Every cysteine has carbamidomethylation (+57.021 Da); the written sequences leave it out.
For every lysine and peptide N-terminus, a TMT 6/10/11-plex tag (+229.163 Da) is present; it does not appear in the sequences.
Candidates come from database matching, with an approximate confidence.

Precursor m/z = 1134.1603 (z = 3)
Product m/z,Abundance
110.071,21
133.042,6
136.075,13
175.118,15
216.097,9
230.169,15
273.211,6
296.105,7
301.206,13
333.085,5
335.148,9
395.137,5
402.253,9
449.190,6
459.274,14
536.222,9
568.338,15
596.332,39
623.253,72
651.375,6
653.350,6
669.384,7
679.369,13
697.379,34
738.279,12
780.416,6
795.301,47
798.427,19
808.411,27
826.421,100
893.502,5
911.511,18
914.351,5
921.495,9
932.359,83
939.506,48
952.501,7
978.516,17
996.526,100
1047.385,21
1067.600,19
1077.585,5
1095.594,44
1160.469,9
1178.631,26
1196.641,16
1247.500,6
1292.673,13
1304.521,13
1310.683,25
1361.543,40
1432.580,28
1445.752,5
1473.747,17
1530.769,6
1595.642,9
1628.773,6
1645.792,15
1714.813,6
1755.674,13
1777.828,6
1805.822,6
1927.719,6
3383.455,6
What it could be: {"ATGHTEIGVTNYGDCYAGGSLDHGDSSNCR": "99%"}
Mods: only the fixed ones; Cleavages seen: 29 of 29; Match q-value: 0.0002; Organism: Nematostella vectensis; Measured neutral mass: 3399.459 Da
Fragment ions: 110.071 H immonium, 133.042 C(cam) immonium, 136.075 Y immonium, 175.118 y1, 216.097 int. TN, 230.169 intact tag, 273.211 a1, 301.206 b1, 333.085 int. GDC, 335.148 y2, 395.137 int. CYA, 402.253 b2, 449.190 y3, 459.274 b3, 536.222 y4, 568.338 a4, 596.332 b4, 623.253 y5, 669.384 a5, 679.369 b5-H2O, 697.379 b5, 738.279 y6, 795.301 y7, 798.427 a6, 808.411 b6-H2O, 826.421 b6, 911.511 a7, 914.351 y8-H2O, 921.495 b7-H2O, 932.359 y8, 939.506 b7, 978.516 b8-H2O, 996.526 b8, 1047.385 y9, 1067.600 a9, 1077.585 b9-H2O, 1095.594 b9, 1160.469 y10, 1178.631 b10-H2O, 1196.641 b10, 1247.500 y11, 1292.673 b11-H2O, 1304.521 y12, 1310.683 b11, 1361.543 y13, 1432.580 y14, 1445.752 a12, 1473.747 b12, 1530.769 b13, 1595.642 y15, 1628.773 b14-NH3, 1645.792 b14, 1755.674 y16, 1777.828 a15, 1805.822 b15, 1927.719 y18

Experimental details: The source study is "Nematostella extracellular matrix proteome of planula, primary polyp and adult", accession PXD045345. The sample under study is from Nematostella vectensis. Sample conditions: material: decellularized mesoglea (extracellular matrix). For digestion, trypsin was used. The instrument in this experiment was Q Exactive.